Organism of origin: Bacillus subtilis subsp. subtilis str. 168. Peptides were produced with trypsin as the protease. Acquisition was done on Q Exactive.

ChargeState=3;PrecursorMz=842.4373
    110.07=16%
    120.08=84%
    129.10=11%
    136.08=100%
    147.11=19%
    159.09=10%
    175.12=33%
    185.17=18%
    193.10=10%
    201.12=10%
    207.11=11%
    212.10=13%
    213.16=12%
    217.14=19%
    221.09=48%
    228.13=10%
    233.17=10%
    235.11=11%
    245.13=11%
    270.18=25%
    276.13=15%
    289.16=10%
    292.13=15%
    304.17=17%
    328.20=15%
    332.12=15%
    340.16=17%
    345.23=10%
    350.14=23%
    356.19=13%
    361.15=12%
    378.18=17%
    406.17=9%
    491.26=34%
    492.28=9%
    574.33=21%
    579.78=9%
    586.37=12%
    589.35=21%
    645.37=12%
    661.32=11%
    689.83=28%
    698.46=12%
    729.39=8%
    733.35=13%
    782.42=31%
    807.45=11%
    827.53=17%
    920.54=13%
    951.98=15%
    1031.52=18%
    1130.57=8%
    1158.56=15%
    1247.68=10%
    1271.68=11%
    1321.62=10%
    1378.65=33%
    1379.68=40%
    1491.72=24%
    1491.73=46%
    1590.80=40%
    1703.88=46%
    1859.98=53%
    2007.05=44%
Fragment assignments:
- 110.07: imm H
- 120.08: imm F
- 136.08: imm Y
- 175.12: y1
- 185.17: internal VL-CO
- 193.10: a2
- 213.16: internal VL
- 221.09: b2
- 228.13: internal GGL
- 270.18: internal GVL
- 292.13: b3
- 304.17: internal FGV
- 378.18: a5
- 406.17: b5
- 574.33: y5
- 579.78: y10 2+
- 645.37: y6
- 661.32: y11 2+
- 689.83: y12 2+
- 782.42: y7
- 1158.56: y10
- 1321.62: y11
- 1378.65: y12
- 1491.73: y13
- 1590.80: y14
- 1703.88: y15
- 1859.98: y17
- 2007.05: y18
ID: YGAGGLFGVLVLGYNFDHASVVNR (very strong)
Theoretical neutral mass: 2524.2863 Da; Share of listed intensity explained: 61%; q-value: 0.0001; Protein match: Immunity protein YobK (yobK, O34596); Residues: 50-73; Protein's organism: Bacillus subtilis; Measured neutral mass: 2524.290 Da